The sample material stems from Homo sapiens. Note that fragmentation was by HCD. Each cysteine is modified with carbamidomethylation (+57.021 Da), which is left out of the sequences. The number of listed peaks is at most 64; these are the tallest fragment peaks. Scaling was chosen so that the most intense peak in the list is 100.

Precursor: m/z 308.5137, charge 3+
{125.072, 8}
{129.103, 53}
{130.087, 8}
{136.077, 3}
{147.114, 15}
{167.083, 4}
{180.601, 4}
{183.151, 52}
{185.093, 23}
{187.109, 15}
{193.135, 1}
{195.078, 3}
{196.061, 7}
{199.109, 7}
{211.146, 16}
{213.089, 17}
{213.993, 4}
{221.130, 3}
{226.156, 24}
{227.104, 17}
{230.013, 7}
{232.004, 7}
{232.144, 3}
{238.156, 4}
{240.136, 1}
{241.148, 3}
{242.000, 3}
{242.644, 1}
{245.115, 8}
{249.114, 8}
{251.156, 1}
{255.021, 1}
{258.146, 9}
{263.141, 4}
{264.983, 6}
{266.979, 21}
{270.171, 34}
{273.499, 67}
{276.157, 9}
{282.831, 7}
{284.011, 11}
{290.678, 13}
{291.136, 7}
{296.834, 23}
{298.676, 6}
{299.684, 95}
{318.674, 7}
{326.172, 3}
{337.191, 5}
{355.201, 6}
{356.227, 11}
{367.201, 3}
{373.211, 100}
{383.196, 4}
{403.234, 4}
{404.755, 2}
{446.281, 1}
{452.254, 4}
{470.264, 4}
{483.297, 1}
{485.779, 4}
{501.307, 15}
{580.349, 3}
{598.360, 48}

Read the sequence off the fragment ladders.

The 3+ precursor at m/z 308.5137 corresponds to a neutral mass of 922.519 Da.

y ions read from the C-terminal end; the starting point is water plus a proton (19.018):
y1 147.114: +128.096 = K
y2 276.157: +129.043 = E
y3 373.211: +97.054 = P
y4 501.307: +128.096 = K
y5 598.360: +97.053 = P
The whole peptide (MH+) lies 325.17 above the last y ion, matching a stretch that the mass alone does not identify

b series, read from the N-terminus, starting from a proton (1.007):
b2 213.089: +212.082 = a gap that fits D + P (order open)
b3 326.172: +113.083 = L/I

Partial sequence: <212.082>LPKPEK. Any L could be I.

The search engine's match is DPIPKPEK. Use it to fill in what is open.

DP weighs 212.080, for the gap of 212.082.
The peptide's calculated mass is 922.512 Da.

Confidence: 0.99
Fragment ions: y3 373.211, y5^2 299.684, y1-H2O 129.103, int. PI-CO 183.151, y5 598.360, y7^3 270.171, int. PK 226.156, a2 185.093, b2 213.089, int. PE 227.104, int. PI 211.146, y3^2 187.109, y1 147.114, y4 501.307, y5-H2O^2 290.678, y6^2 356.227, y2 276.157, y2-H2O 258.146, y1-NH3 130.087, int. PE-CO 199.109, y3-H2O 355.201, int. PKPE 452.254, b2-H2O 195.078, b3 326.172, y5-H2O 580.349, y7^2 404.755, y4^2 251.156, y4-H2O 483.297, y4-NH3^2 242.644